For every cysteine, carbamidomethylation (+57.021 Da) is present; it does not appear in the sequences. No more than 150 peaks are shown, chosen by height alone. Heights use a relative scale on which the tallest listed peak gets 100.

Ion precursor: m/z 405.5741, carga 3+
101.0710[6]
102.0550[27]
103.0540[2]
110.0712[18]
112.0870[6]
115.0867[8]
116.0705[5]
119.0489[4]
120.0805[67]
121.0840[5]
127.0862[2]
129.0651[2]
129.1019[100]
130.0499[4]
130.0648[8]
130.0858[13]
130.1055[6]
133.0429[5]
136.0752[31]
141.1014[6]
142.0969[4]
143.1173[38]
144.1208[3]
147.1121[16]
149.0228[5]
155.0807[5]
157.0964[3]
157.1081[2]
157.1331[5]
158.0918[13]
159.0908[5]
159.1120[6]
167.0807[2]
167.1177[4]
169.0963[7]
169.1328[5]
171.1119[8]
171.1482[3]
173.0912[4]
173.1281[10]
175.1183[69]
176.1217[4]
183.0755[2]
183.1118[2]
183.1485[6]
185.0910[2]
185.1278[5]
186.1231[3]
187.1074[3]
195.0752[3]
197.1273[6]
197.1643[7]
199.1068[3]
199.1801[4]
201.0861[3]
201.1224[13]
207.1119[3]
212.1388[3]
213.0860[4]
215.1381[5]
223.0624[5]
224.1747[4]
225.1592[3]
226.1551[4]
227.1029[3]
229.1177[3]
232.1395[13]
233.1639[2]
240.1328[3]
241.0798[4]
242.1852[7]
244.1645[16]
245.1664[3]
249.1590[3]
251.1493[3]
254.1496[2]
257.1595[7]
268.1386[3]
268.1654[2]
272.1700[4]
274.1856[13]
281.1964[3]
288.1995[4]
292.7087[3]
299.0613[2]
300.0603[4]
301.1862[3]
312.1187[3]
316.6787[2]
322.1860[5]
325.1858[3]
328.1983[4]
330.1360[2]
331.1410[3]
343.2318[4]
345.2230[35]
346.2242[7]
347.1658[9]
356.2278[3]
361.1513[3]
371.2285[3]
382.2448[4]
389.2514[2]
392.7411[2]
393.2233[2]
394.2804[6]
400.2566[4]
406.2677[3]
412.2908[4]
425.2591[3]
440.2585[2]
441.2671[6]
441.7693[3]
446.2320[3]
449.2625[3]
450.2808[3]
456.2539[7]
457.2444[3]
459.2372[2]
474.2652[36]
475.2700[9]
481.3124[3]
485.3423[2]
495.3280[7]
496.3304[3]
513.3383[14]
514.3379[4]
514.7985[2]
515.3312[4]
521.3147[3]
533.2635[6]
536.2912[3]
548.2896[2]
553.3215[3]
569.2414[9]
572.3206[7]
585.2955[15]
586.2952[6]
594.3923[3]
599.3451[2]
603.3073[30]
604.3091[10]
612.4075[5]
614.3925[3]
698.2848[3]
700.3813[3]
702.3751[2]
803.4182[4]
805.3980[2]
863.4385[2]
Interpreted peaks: 175.1183 -> y1 +R | 274.1856 -> y2 +V | 345.2230 -> y3 +A | 474.2652 -> y4 +E | 603.3073 -> y5 +E | 702.3751 -> y6 +V | 803.4182 -> y7 +T | 171.1119 -> b2 +GL | 412.2908 -> b4 +KL | 513.3383 -> b5 +T | 612.4075 -> b6 +V | 371.2285 -> b7(2+) +E | 157.1081 -> y1-H2O | 158.0918 -> y1-NH3 | 257.1595 -> y2-NH3 | 328.1983 -> y3-NH3 | 456.2539 -> y4-H2O | 585.2955 -> y5-H2O | 281.1964 -> b3-H2O | 141.1014 -> b3-H2O(2+) | 394.2804 -> b4-H2O | 495.3280 -> b5-H2O | 594.3923 -> b6-H2O | 143.1173 -> a2 | 485.3423 -> a5 | 343.2318 -> internal KLT | 102.0550 -> immonium E | 112.0870 -> immonium R-NH3 | 144.1208 -> a2 M+1 | 176.1217 -> y1 M+1 | 346.2242 -> y3 M+1 | 475.2700 -> y4 M+1 | 496.3304 -> b5-H2O M+1 | 514.3379 -> b5 M+1 | 586.2952 -> y5-H2O M+1 | 604.3091 -> y5 M+1
Peptide matches:
1. GLKLTVEEAVR (0.99)
Modifications: none
Monoisotopic mass: 1213.7030 Da
Matched intensity: 38%
Cleavages seen: 8 of 10
From protein: Plectin (PLEC, Q15149)
Protein's organism: Homo sapiens
Order not shown by the fragments: G1-L2, K3-L4

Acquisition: The sample was prepared from Homo sapiens. Recorded for this sample: material: peripheral blood mononuclear cells; treatment: inflammatory stimulation; extract: nuclear proteins; method: Q Exactive LC-MS/MS. Digestion: trypsin. How were the ions fragmented? By HCD.